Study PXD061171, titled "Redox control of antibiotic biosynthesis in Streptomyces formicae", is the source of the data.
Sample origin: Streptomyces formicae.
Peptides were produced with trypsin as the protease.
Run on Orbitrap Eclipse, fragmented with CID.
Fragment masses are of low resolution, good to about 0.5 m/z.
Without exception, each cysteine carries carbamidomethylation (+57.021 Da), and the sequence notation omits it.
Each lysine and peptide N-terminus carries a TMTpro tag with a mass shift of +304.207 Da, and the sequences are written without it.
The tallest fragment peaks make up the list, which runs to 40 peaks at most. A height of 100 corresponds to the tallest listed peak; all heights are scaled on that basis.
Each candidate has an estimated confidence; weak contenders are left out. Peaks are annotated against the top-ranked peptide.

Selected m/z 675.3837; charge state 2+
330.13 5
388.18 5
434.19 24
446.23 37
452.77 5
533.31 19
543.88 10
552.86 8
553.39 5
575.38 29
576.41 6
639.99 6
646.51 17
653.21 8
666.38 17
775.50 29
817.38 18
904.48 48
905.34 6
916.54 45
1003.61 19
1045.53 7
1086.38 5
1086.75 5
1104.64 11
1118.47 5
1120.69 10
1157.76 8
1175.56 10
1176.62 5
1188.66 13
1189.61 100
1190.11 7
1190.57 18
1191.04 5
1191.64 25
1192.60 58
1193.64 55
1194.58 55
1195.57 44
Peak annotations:
330.13,y3-NH3
434.19,b1
446.23,y4
533.31,b2
575.38,y5
576.41,y5 isotope
646.51,b3
666.38,prec-H2O++
775.50,b4
817.38,y7
904.48,b5
905.34,b5 isotope
916.54,y8
1003.61,b6
1086.75,b7-H2O
1104.64,b7
1157.76,b8-H2O
1175.56,b8
1176.62,b8 isotope
Rank 1: EVIEEVTAR
Certainty: 99%
Calculated mass: 1348.7523 Da; Precursor mass error: +0.4 ppm; Cleavages seen: 8 of 8; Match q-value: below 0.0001; Order taken from the database: none